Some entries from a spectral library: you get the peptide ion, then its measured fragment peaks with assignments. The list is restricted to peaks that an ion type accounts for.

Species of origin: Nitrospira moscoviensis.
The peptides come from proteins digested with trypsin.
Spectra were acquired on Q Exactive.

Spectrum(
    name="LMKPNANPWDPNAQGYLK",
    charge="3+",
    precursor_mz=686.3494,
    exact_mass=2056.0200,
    peaks=[(147.113, 216, "y1"), (158.093, 67, "internal-NA-CO"), (159.092, 247, "imm W"), (184.109, 66, "internal-PN-CO"), (186.088, 71, "internal-NA"), (200.104, 55, "internal-AQ"), (212.104, 429, "internal-PN"), (217.138, 347, "a2"), (245.133, 87, "b2"), (260.198, 135, "y2"), (283.141, 352, "internal-PNA"), (349.154, 63, "internal-QGY"), (397.184, 348, "internal-PNAN"), (399.168, 482, "internal-PWD"), (411.199, 67, "internal-PNAQ"), (423.262, 70, "y3"), (445.740, 102, "y8²⁺"), (480.285, 243, "y4"), (591.318, 67, "y5-NH3"), (608.343, 90, "y5"), (655.361, 119, "b6"), (679.380, 241, "y6"), (752.384, 133, "b7-NH3"), (769.405, 299, "b7"), (776.400, 59, "y7-NH3"), (793.420, 233, "y7"), (890.475, 999, "y8"), (1005.504, 268, "y9"), (1191.589, 55, "y10")]
)
Probability: 99%